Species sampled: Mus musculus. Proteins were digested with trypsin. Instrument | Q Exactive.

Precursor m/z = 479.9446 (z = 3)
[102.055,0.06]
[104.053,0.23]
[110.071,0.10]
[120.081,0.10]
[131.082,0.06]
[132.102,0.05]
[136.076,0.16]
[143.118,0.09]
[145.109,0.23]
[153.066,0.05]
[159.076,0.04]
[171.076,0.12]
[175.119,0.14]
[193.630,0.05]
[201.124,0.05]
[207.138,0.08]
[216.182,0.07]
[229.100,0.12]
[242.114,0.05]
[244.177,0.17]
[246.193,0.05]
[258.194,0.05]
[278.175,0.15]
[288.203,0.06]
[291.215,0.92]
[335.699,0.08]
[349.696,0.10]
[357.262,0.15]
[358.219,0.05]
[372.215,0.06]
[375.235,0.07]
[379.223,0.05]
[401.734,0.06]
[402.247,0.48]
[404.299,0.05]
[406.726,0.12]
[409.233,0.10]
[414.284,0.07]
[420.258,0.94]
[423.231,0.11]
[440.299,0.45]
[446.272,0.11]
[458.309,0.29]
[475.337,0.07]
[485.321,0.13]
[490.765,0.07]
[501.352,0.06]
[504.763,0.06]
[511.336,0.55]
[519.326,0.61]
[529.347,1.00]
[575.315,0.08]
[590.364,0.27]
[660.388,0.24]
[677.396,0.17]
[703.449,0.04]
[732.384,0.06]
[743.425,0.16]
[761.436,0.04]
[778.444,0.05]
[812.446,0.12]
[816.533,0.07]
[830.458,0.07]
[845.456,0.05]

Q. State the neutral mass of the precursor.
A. The calculation (m/z − 1.00728) × 3 returns 1436.812 Da.

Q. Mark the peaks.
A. 529.347 [b4+], 420.258 [y2+], 291.215 [y1+], 519.326 [y3+], 511.336 [b4-H2O+], 402.247 [y2-H2O+], 440.299 [b3-H2O+], 458.309 [b3+], 590.364 [y4+], 660.388 [b5+], 104.053 [imm(M)], 145.109 [tag ion], 677.396 [y5+], 244.177 [b1+], 743.425 [b6-H2O+], 357.262 [b2+], 830.458 [b7-H2O+], 490.765 [y8++], 216.182 [a1+], 131.082 [SA-CO internal], 102.055 [imm(E)], 501.352 [a4+], 778.444 [y6+], 159.076 [SA internal], 761.436 [b6+]

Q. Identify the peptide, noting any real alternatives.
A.
  (itraq4)-VLTAMTSAVEK(itraq4): 99%

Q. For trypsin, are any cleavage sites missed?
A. Count: 0.

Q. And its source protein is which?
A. Uncharacterized protein C12orf60 homolog (Q810N5), residues 90 to 100.

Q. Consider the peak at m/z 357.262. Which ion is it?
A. The ion observed at m/z 357.262 is b2+. It represents the first 2 residues (VL), charge 1+.

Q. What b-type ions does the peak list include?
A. b1, b2, b3, b4, b5 and b6.